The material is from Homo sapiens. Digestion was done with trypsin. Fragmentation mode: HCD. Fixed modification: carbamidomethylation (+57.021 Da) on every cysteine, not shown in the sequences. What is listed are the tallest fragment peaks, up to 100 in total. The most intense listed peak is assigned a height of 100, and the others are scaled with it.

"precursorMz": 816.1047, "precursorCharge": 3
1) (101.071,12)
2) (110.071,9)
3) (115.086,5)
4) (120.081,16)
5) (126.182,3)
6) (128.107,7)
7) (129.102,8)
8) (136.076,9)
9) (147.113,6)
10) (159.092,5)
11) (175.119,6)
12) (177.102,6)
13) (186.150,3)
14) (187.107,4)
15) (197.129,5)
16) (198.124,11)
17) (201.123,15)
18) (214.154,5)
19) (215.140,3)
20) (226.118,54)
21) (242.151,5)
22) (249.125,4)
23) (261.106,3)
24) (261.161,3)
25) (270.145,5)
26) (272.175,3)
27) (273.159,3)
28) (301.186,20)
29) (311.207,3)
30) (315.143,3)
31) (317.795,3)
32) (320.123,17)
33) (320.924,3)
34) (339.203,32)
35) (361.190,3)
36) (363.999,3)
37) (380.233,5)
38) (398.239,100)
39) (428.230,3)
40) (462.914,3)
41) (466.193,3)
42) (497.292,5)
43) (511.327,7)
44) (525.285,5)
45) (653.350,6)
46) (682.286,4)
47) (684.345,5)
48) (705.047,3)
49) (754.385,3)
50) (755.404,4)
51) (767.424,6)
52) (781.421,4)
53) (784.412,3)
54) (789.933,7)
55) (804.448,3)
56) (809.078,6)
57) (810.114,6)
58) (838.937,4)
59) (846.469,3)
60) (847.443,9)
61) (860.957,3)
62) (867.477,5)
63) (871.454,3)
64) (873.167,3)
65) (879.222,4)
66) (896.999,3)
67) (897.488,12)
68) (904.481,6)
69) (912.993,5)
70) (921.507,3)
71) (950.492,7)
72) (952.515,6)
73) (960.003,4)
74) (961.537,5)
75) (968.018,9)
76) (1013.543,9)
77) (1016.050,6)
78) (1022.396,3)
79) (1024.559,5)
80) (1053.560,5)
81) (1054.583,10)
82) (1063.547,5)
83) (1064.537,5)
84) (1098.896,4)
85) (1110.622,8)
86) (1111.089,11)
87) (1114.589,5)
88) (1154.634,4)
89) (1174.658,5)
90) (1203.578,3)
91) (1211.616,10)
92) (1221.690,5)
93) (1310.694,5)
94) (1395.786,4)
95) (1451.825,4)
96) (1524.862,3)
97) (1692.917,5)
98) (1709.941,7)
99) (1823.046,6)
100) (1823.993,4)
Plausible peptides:
1. PQLWQTIQTQGHFQLQLPPGK at M+1 [probable]
Modified residues: none
Formula: C113H173N31O30
Monoisotopic mass: 2444.2965 Da
Share of listed intensity explained: 57%
Backbone bonds with an ion: 13 of 20
Organism: Homo sapiens
Order not fixed by the main ion series: Q8-Q10, G11-Q14, L15-Q16, P19-G20
Assigned peaks: 147.11: y_1, 301.19: y_3, 398.24: y_4, 511.33: y_5, 1221.69: y_11, 789.93: y_14(2+), 846.47: y_15(2+), 897.00: y_16(2+), 1110.62: y_19(2+), 1174.66: y_20(2+), 226.12: b_2, 339.20: b_3, 525.29: b_4, 653.35: b_5, 754.39: b_6, 867.48: b_7, 847.44: b_14(2+), 968.02: b_16(2+), 1024.56: b_17(2+), 129.10: y_1-H2O, 187.11: y_2-NH3, 380.23: y_4-H2O, 781.42: y_14-NH3(2+), 952.52: y_17-NH3(2+), 1016.05: b_17-NH3(2+), 1064.54: b_18-NH3(2+), 198.12: a_2, 311.21: a_3, 497.29: a_4, 810.11: parent-NH3(3+), 197.13: internal TI-H2O, 214.15: internal QL-CO, 215.14: internal TI, 242.15: internal QL, 428.23: internal QLW, 101.07: imm(Q), 110.07: imm(H), 120.08: imm(F), 159.09: imm(W)